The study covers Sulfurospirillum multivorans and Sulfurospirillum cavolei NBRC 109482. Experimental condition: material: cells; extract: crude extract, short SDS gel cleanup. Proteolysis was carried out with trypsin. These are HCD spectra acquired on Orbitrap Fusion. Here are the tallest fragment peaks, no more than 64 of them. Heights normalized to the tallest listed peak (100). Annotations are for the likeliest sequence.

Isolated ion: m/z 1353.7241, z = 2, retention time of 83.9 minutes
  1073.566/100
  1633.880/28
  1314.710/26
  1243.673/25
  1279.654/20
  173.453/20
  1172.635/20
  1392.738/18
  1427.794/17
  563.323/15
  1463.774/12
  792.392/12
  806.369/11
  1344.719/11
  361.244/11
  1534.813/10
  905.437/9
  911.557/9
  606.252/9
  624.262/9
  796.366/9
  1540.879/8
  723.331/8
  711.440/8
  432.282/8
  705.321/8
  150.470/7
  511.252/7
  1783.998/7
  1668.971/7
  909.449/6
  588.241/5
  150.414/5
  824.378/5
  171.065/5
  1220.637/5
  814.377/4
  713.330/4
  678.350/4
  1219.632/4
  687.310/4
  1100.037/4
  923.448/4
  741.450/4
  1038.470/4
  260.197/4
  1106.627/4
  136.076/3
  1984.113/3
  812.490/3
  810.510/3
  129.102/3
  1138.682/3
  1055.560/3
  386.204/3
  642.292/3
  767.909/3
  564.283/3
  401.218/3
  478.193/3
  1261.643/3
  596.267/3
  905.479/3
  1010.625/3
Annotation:
260.20,y2
361.24,y3
432.28,y4
563.32,y5
678.35,y6
792.39,y7
905.48,y8
1073.57,y10
1172.64,y11
1243.67,y12
1314.71,y13
1427.79,y14
1540.88,y15
1668.97,y16
1784.00,y17
1984.11,y19
624.26,b7
723.33,b8
824.38,b9
923.45,b10
1038.47,b11
1279.65,b13
1392.74,b14
1463.77,b15
1534.81,b16
767.91,b16^2
1633.88,b17
129.10,y1-18
1055.56,y10-18
478.19,b5-18
606.25,b7-18
705.32,b8-18
806.37,b9-18
905.44,b10-18
1261.64,b13-18
596.27,a7
1344.72,parent-18^2
511.25,int. PAIND
642.29,int. PAINDM
136.08,imm(Y)
Match: SSYSAGAVTVDKLLAAVPAINDMATIK - 0.99
Modifications: none
Elemental formula: C119H200N30O39S
Calculated monoisotopic mass: 2705.4310 Da
Matched intensity: 78%
Bond coverage: 18 of 26
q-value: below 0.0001
Observed mass: 2705.434 Da
Stretches of unproven order: S1-A7, P18-A19, I26-K27